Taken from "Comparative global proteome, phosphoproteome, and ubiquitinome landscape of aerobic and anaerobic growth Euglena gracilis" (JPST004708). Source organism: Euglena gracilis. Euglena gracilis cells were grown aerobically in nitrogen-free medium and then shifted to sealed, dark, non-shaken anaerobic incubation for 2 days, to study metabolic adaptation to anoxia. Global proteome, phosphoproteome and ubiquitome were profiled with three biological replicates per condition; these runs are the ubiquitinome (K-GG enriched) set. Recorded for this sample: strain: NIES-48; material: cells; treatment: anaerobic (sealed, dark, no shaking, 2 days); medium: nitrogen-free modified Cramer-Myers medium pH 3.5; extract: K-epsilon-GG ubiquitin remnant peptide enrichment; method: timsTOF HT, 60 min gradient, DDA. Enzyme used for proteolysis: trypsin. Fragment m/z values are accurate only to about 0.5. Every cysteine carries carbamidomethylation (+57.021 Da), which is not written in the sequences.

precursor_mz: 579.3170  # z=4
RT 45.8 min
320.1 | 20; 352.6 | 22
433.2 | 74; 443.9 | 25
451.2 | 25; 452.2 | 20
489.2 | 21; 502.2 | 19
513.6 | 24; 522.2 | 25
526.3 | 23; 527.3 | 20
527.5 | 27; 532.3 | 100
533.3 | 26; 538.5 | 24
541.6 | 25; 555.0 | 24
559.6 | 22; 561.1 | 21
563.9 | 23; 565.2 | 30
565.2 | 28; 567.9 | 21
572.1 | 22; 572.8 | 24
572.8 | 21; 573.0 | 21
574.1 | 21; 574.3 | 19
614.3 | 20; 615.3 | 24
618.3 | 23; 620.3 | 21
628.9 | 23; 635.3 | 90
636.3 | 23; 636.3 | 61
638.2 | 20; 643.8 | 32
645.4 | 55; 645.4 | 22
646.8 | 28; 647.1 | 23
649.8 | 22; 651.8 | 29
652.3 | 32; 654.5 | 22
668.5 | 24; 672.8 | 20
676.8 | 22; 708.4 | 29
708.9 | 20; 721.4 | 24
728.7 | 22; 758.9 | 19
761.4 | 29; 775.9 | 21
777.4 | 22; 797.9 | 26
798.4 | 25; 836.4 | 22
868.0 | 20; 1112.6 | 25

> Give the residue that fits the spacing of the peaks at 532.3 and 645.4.
Delta = 113.1; match: leucine or isoleucine (L/I) (residue mass 113.1).

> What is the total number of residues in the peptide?
Residue count: 20.

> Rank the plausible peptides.
EHALLAYTLGVK(gg)QMIVATNK
Assignment confidence: 99%

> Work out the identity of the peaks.
320.1  b3-H2O
433.2  y4
451.2  b4
532.3  y5
533.3  y5 13C
635.3  b6
636.3  b6 13C
645.4  y6
652.3  y11^2
708.4  y12^2
758.9  y13^2
798.4  b7

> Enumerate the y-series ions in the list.
y4, y5, y6, y11, y12 and y13.

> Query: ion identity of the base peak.
The peak at m/z 532.3 is y5: the last 5 residues (VATNK), charge 1+.

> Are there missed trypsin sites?
Missed sites: 0.